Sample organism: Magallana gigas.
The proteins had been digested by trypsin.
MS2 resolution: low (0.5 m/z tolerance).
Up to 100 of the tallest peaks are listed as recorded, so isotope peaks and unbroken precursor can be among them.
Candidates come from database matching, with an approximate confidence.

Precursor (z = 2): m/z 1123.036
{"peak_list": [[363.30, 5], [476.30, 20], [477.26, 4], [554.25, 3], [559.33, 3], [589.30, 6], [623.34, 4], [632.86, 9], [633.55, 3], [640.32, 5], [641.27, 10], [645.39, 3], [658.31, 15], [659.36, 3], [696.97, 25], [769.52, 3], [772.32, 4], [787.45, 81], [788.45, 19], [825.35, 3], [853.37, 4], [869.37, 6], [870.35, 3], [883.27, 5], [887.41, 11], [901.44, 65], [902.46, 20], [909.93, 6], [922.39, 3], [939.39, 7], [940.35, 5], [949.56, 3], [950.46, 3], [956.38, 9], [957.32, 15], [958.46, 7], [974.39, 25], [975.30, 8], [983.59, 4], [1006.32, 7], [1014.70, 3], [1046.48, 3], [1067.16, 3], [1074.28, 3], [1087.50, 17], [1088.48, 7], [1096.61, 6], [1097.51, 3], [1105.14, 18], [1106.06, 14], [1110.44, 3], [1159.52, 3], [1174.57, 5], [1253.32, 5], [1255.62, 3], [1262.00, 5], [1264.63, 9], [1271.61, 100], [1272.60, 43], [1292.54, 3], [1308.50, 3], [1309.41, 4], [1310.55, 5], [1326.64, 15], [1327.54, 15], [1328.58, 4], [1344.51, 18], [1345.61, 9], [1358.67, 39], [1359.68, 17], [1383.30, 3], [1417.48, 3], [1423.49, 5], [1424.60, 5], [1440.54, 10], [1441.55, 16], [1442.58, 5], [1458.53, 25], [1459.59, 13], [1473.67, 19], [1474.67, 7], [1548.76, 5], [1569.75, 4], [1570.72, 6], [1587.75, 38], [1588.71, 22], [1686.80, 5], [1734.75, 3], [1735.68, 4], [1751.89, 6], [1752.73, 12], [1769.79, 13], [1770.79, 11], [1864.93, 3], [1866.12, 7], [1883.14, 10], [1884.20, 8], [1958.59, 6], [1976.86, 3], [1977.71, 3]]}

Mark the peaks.
y3 363.30; y4 476.30; y5 589.30; y7 787.45; y8 901.44; y9 1087.50; y10 1174.57; y11 1271.61; y12 1358.67; y13 1473.67; y14 1587.75; y15 1686.80; b5 559.33; b6 658.31; b7 772.32; b8 887.41; b9 974.39; b12 1344.51; b13 1458.53; b16 1769.79; y14-H2O 1569.75; y14-NH3 1570.72; b6-H2O 640.32; b6-NH3 641.27; b8-H2O 869.37; b9-H2O 956.38; b9-NH3 957.32; b12-H2O 1326.64; b13-H2O 1440.54; b13-NH3 1441.55; b16-H2O 1751.89; b16-NH3 1752.73; b17-H2O 1864.93; y4 iso1 477.26; b6 iso1 659.36; y7 iso1 788.45; y8 iso1 902.46; b9 iso1 975.30; y9 iso1 1088.48; y11 iso1 1272.60; b12 iso1 1345.61; y12 iso1 1359.68; b13-NH3 iso1 1442.58; b13 iso1 1459.59; y13 iso1 1474.67; y14 iso1 1588.71; b16 iso1 1770.79

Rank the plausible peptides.
DTIDNVNDSPSWNPTLLESK (99%)

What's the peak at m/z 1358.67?
The signal at m/z 1358.67 corresponds to y12, namely the last 12 residues (SPSWNPTLLESK), charge 1+.